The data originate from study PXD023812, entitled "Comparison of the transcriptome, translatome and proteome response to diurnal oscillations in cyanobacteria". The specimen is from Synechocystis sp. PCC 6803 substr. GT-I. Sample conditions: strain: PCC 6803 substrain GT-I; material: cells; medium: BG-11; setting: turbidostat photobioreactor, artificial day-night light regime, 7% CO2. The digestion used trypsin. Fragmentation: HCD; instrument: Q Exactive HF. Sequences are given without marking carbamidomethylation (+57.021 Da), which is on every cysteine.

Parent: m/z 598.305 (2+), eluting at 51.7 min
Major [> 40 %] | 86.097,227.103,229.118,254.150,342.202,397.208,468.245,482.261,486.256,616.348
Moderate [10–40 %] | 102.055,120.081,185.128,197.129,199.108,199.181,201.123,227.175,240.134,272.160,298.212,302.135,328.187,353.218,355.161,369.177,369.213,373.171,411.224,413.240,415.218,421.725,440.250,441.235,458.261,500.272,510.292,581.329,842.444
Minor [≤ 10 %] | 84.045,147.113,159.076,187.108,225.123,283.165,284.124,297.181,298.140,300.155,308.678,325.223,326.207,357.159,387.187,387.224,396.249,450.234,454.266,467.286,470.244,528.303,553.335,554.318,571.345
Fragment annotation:
- 147.113: y1 +K
- 616.348: y6
- 308.678: y6++
- 842.444: y8 +PE
- 421.725: y8++
- 225.123: b2 +(pyro)-QL
- 84.045: a1
- 197.129: a2
- 86.097: immonium L/I
- 102.055: immonium E
Possible peptides:
1) (pyro)-QLEPEPGAMLK (prob. 90%)
Mods: cyclisation to pyroglutamate on the N-terminus; Chemical formula: C53H86N12O17S; Theoretical neutral mass: 1194.5955 Da; Share of listed intensity explained: 17%; Bond coverage: 4 of 10; From protein: Small ribosomal subunit protein bS1A (rps1A, P73530); Location: 265-275; Taxon: Synechocystis sp.; Precursor neutral mass: 1194.595 Da; Stretches of unproven order: Q1-L2, P4-E5, P6-L10